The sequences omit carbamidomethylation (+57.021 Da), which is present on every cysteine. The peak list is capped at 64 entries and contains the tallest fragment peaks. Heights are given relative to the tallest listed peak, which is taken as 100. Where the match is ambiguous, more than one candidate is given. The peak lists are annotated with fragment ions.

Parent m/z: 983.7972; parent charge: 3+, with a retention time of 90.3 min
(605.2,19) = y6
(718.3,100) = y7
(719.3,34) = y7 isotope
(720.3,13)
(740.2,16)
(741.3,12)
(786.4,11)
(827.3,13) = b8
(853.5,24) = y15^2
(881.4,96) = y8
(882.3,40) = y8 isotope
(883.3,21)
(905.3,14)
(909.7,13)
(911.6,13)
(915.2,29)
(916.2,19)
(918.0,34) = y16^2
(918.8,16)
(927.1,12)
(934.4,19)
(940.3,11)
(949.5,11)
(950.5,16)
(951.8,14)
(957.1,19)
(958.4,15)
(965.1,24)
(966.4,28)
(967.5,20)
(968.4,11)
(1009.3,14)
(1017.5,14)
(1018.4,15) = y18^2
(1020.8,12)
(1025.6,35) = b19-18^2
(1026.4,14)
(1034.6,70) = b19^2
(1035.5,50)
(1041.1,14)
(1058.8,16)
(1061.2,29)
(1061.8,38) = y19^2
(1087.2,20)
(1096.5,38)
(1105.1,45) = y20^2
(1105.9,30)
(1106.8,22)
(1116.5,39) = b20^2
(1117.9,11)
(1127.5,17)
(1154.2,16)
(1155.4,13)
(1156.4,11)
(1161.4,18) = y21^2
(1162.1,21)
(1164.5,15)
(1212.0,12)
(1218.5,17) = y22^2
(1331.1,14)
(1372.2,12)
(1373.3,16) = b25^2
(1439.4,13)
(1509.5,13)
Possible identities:
* SAILEILSSTVEDSGQYNCYIENASGK at M+1 (0.80)
Precursor neutral mass: 2948.370 Da (M+1 peak)

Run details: Proteolytic enzyme: trypsin. The data were collected using CID fragmentation. Fragment tolerance: 0.5 m/z.